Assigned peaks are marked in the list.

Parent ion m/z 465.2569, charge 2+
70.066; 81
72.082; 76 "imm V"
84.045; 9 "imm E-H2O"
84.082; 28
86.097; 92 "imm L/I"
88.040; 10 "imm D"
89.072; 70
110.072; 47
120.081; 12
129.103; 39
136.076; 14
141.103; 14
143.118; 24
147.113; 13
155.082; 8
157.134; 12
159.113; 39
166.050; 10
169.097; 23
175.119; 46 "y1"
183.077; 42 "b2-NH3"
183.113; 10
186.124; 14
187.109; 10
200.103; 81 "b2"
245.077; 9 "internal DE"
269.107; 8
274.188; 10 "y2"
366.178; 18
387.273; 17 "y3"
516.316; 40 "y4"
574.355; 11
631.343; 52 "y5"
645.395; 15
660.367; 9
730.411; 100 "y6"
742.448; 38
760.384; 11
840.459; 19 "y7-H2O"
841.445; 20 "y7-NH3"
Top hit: AQVDELVR (prob. 0.99)
Elemental formula: C39H68N12O14
Calculated monoisotopic mass: 928.4978 Da
Precursor error: +1.6 ppm
Matched intensity: 52%
Backbone bonds with an ion: 6 of 7
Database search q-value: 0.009
Protein match: DNA polymerase I (polA2, A0ABY3Z8J2)
Species: Streptomyces rimosus

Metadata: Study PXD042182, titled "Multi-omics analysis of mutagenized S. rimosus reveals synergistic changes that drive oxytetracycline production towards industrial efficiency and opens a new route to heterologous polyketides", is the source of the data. The sample was sourced from Streptomyces rimosus subsp. rimosus. Sample conditions: material: cells. Proteins were subjected to digestion with trypsin. Recorded on Q Exactive HF. Charge deconvolution was applied to those fragments whose charge was readable.